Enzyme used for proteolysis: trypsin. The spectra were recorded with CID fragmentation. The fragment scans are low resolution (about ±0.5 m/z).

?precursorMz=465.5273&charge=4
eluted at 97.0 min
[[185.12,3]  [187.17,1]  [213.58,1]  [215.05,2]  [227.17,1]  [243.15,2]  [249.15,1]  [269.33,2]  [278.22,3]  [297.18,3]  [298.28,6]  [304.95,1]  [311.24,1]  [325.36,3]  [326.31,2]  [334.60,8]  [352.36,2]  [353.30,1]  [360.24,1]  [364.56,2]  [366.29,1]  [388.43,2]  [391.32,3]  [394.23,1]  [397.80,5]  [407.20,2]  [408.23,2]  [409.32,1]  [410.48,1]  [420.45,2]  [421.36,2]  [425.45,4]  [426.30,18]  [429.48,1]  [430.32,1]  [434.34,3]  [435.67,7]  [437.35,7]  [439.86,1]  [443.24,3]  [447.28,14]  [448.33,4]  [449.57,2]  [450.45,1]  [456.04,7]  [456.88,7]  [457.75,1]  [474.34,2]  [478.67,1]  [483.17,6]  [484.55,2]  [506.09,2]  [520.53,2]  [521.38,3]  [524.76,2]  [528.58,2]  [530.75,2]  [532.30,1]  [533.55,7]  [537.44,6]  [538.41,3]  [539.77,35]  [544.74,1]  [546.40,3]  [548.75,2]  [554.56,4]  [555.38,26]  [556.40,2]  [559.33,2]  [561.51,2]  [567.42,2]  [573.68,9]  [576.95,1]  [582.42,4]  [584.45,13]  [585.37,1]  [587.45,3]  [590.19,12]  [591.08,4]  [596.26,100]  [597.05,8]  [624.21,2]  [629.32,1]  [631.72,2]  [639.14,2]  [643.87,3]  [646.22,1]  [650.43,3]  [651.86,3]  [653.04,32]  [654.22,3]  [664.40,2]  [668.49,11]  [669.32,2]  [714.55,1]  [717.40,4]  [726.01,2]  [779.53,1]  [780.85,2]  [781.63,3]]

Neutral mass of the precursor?
M = (m/z − 1.00728) × 4 = 1858.080 Da.

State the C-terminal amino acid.
Arginine, R.

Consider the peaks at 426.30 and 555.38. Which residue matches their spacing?
The spacing of 129.08 matches glutamate (E), whose residue mass is 129.04.

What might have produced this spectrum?
YK[Label:13C(6)15N(2)]LDK[Label:13C(6)15N(2)]DSVILLEQIR[Label:13C(6)15N(4)] - confident, 99%

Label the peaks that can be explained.
y1 185.12; y2 298.28; y3 426.30; b9++ 539.77; y4 555.38; y4 isotope 556.40; b10++ 596.26; b11++ 653.04; b5 664.40; y5 668.49; y5 isotope 669.32

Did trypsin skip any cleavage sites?
No, none.

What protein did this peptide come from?
Endoribonuclease MazF (mazF, A6QIR4), residues 66 to 80.

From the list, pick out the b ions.
b5, b9, b10 and b11.